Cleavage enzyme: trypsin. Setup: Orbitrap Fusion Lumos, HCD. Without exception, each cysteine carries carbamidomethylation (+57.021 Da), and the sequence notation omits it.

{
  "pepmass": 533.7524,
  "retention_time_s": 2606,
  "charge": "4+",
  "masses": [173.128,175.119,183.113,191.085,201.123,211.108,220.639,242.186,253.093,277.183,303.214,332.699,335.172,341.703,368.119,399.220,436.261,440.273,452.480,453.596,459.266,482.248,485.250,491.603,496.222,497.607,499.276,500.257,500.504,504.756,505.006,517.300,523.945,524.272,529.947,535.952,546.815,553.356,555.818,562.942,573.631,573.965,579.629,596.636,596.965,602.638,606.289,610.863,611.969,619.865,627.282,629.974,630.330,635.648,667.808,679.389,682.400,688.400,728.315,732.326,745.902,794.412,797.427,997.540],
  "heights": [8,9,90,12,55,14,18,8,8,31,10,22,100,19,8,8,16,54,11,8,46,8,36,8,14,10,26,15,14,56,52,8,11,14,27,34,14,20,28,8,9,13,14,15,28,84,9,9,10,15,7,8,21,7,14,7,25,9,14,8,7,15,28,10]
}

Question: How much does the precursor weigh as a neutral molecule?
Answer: (m/z − 1.00728) × 4 = 2130.980 Da.

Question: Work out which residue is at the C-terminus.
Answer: Residue: lysine (K).

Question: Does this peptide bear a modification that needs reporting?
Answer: Yes. The peptide carries the following: phosphorylation on S3.

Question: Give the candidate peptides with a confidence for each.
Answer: EVS(ph)MDDHKLSLDELHRK
Conf.: secure

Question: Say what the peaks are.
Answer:
* 201.123 = a2
* 211.108 = b2-H2O
* 220.639 = y3^2+
* 242.186 = internal-KL
* 253.093 = internal-DH
* 277.183 = y4^2+
* 303.214 = y2
* 332.699 = y5-H2O^2+
* 341.703 = y5^2+
* 368.119 = a3
* 399.220 = y6^2+
* 440.273 = y3
* 459.266 = y11^3+
* 497.607 = y12^3+
* 499.276 = y8^2+
* 535.952 = y13^3+
* 546.815 = y9-H2O^2+
* 553.356 = y4
* 555.818 = y9^2+
* 579.629 = y14^3+
* 610.863 = y10-H2O^2+
* 619.865 = y10^2+
* 679.389 = y11-H2O^2+
* 682.400 = y5
* 688.400 = y11^2+
* 745.902 = y12^2+
* 794.412 = y13-H2O^2+
* 797.427 = y6
* 997.540 = y8